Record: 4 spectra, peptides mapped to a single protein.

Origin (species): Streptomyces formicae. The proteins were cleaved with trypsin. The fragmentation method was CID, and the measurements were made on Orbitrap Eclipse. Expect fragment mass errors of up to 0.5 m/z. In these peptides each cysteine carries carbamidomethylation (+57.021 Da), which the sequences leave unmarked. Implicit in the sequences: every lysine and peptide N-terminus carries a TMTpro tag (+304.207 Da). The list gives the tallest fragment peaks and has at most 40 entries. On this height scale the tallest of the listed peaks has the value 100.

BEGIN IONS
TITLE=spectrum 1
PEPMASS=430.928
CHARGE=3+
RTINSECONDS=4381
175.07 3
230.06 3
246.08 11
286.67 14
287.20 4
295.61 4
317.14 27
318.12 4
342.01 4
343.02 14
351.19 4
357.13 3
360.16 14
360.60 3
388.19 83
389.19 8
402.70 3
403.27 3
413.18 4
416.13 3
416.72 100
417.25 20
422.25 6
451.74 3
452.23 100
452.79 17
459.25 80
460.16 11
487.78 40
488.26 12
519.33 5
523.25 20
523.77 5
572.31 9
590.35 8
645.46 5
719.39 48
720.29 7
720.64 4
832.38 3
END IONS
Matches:
1) TLAEIAAAAR (0.99)
Matched peaks: 452.23 b(6)++, 416.72 b(5)++, 388.19 y(4), 459.25 y(5), 719.39 b(4), 487.78 b(7)++, 317.14 y(3), 523.25 b(8)++, 286.67 y(6)++, 360.16 b(4)++, 460.16 y(5) isotope, 246.08 y(2), 572.31 y(6), 590.35 b(3), 389.19 y(4) isotope, 720.29 b(4) isotope, 519.33 b(2), 351.19 y(7)++, 175.07 y(1), 832.38 b(5), 230.06 y(5)++

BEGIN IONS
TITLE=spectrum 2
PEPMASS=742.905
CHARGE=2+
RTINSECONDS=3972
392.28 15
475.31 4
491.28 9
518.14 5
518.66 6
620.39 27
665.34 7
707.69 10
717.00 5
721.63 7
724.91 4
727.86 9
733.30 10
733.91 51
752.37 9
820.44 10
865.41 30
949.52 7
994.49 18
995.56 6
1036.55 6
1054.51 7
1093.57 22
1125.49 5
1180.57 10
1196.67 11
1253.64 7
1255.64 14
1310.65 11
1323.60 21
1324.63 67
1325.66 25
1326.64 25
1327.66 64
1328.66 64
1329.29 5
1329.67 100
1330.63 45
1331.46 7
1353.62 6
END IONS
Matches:
1) SVELSFSAAGGR (0.99)
Matched peaks: 733.91 p-H2O++, 865.41 y(9), 620.39 b(3), 1093.57 y(11), 994.49 y(10), 392.28 b(1), 1196.67 b(9), 1310.65 b(11), 733.30 b(4), 820.44 b(5), 752.37 y(8), 491.28 b(2), 665.34 y(7), 1054.51 b(7), 1253.64 b(10), 949.52 b(6)-H2O, 995.56 y(10) isotope, 1036.55 b(7)-H2O, 1125.49 b(8), 518.14 y(6)

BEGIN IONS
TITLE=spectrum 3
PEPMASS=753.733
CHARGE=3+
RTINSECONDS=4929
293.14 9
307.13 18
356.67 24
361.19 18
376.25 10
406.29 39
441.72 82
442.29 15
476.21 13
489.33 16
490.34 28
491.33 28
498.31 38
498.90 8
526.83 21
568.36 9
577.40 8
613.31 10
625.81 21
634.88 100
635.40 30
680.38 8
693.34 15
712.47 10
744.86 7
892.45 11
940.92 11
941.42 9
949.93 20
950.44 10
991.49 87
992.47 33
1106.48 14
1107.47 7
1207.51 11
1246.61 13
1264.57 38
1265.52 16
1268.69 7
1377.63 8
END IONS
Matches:
1) NGHVVALGTDPGTFIDWR (0.99)
Matched peaks: 634.88 b(10)++, 991.49 y(8), 441.72 b(6)++, 406.29 b(5)++, 498.31 b(7)++, 1264.57 y(11), 992.47 y(8) isotope, 356.67 b(4)++, 526.83 b(8)++, 625.81 b(10)-H2O++, 949.93 b(16)++, 361.19 y(2), 307.13 b(3)++, 1265.52 y(11) isotope, 1106.48 y(9), 476.21 y(3) or b(2), 892.45 y(16)++ or b(15)++, 1207.51 y(10), 940.92 b(16)-H2O++, 613.31 b(3), 712.47 b(4), 568.36 b(9)-H2O++, 577.40 b(9)++, 680.38 y(12)-H2O++, 1377.63 y(12), 1107.47 y(9) isotope, 1268.69 b(10)

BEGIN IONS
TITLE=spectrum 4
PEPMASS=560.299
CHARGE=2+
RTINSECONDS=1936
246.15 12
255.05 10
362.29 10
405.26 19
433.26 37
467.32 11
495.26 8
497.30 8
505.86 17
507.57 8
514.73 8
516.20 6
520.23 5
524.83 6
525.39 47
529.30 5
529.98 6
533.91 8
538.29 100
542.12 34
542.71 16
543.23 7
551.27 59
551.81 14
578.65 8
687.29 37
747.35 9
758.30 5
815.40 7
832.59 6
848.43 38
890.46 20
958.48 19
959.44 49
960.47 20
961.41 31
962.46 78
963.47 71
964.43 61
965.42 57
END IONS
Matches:
1) GAPGCTPR (0.99)
Matched peaks: 551.27 p-H2O++, 848.43 b(6), 687.29 y(6), 433.26 b(2), 405.26 a(2), 255.05 y(2)-NH3, 362.29 b(1), 747.35 b(5), 516.20 y(4)-NH3, 758.30 y(7)

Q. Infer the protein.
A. Putative secreted protein (KY5_3505, A0A291QAL8).

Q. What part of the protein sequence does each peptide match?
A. TLAEIAAAAR (229-238), NGHVVALGTDPGTFIDWR (279-296), SVELSFSAAGGR (423-434), GAPGCTPR (460-467).

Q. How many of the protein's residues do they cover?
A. The peptides cover 48 of the 530 residues, i.e. 9%.